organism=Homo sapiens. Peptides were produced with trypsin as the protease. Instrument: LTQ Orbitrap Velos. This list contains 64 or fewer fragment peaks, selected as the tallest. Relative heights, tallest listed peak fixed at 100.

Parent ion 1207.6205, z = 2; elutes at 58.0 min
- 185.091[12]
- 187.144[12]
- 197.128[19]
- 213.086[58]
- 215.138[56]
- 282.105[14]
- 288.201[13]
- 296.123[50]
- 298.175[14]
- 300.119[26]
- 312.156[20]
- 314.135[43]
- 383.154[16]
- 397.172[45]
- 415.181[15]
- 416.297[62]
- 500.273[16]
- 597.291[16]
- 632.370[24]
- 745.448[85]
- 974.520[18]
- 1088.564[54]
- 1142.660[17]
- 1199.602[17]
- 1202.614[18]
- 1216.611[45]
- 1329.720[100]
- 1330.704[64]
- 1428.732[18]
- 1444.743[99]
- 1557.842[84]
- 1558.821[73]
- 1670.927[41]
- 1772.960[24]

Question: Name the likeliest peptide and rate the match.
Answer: EISPDTTLLDLQNNDISELRK [near certain]

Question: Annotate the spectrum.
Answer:
mz,ion
185.09,SP internal
213.09,PD internal
215.14,a_2
282.11,SPD-H2O internal
296.12,PDT-H2O internal
298.18,ISP internal
300.12,SPD internal
312.16,b_3-H2O
314.14,PDT internal
415.18,PDTT internal
416.30,y_3
632.37,y_5
745.45,y_6
974.52,y_8
1088.56,y_9
1199.60,y_10-NH3
1216.61,y_10
1329.72,y_11
1444.74,y_12
1557.84,y_13
1670.93,y_14

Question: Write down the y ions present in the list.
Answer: y3, y5, y6, y8, y9, y10, y11, y12, y13 and y14.

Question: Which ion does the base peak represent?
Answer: Peak m/z 1329.720 -> y_11: the last 11 residues (LQNNDISELRK), charge 1+.

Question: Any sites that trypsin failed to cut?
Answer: The missed-cleavage count is 1, with no cut after R20.